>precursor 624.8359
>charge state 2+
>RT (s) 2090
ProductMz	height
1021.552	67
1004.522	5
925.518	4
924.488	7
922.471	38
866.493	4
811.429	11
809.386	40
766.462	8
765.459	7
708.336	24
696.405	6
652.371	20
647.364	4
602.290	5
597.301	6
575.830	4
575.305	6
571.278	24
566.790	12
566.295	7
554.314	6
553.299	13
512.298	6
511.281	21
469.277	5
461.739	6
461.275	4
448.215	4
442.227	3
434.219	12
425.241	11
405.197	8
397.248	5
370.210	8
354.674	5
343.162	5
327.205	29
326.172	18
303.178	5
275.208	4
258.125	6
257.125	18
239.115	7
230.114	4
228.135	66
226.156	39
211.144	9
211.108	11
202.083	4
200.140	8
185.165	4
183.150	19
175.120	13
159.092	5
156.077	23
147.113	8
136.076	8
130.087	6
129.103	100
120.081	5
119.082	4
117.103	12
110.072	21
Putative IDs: {"VQVITHHMQR": "99%"}
Calculated monoisotopic mass: 1247.6557 Da | Mass error: +1.2 ppm | Protein's organism: Homo sapiens | Measured neutral mass: 1247.657 Da | Order taken from the database: none
Fragment annotation:
110.072	immonium H
175.120	y1+
200.140	a2+
211.108	b2-NH3+
228.135	b2+
239.115	int(TH)
303.178	y2+
327.205	b3+
354.674	y5++
405.197	y6++
434.219	y3+
461.739	y7++
566.295	y9-H2O++
566.790	y9-NH3++
571.278	y4+
575.305	y9++
708.336	y5+
809.386	y6+
922.471	y7+
1004.522	y8-NH3+

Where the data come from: Organism(s): Homo sapiens. Fragmentation was carried out by HCD.